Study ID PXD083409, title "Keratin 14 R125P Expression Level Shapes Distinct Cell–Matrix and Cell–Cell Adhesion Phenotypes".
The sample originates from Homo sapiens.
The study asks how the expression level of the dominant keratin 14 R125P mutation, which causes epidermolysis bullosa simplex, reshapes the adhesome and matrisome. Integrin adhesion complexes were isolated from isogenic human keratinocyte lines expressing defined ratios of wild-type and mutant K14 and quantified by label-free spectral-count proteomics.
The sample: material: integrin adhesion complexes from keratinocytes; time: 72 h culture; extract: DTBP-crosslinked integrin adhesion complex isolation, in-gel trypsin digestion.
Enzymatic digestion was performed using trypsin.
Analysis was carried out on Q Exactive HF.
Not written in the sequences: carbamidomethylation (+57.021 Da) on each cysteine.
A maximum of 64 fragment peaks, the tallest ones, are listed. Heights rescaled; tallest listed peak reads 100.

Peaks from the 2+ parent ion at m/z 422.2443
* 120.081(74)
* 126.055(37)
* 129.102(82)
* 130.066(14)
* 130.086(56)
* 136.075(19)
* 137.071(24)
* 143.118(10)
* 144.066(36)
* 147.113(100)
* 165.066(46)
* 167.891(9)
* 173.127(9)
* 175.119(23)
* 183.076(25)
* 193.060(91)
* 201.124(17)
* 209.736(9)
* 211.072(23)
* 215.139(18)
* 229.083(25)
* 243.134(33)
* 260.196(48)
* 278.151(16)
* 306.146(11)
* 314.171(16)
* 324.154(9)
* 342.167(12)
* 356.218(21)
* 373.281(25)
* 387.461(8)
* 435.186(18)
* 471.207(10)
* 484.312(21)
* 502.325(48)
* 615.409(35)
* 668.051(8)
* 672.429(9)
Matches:
1) (+42.01)-EGLELLK, probability 0.85
2) something else, probability 0.15
Modified residues: acetylation on the N-terminus
Molecular formula: C38H66N8O13
Intensity explained: 57%
Order taken from the database: none
Assigned peaks: 147.113 is y1, 260.196 is y2, 373.281 is y3, 502.325 is y4, 615.409 is y5, 672.429 is y6, 229.083 is b2, 342.167 is b3, 471.207 is b4, 129.102 is y1-H2O, 130.086 is y1-NH3, 484.312 is y4-H2O, 211.072 is b2-H2O, 324.154 is b3-H2O, 144.066 is a1, 314.171 is a3, 215.139 is int. LE-CO, 243.134 is int. LE, 356.218 is int. LEL